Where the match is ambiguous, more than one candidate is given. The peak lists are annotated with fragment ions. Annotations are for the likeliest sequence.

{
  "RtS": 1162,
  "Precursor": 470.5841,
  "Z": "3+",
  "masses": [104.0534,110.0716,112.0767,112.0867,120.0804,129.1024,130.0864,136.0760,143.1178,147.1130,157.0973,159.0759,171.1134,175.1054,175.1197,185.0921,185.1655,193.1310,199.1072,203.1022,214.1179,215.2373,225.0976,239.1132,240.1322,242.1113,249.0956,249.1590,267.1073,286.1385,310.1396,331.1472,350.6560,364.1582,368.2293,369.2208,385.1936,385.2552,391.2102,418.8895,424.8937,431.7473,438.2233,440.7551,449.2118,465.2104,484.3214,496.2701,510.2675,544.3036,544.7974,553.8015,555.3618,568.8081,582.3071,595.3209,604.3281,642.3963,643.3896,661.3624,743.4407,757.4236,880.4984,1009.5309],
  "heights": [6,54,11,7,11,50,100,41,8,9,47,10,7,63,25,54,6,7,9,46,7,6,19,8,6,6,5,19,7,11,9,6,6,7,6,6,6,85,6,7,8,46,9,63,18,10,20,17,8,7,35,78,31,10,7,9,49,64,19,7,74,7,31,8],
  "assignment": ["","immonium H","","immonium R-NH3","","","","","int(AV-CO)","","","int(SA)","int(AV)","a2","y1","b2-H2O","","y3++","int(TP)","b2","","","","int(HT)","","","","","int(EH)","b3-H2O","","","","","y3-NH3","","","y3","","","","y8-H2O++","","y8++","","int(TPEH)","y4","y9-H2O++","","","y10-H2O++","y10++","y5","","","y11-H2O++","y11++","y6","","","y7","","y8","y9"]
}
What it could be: {"TTTPEHTSAVPLR": "99%"}
PTMs: none
Molecular formula: C60H100N18O21
Precursor error: -0.4 ppm
Share of listed intensity explained: 65%
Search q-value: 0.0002
Organism: Frankia alni

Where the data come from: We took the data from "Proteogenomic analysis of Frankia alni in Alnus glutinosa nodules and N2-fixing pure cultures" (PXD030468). Sample origin: Frankia alni. The sample: strain: ACN14a. Proteolysis: trypsin. Measured on Q Exactive HF.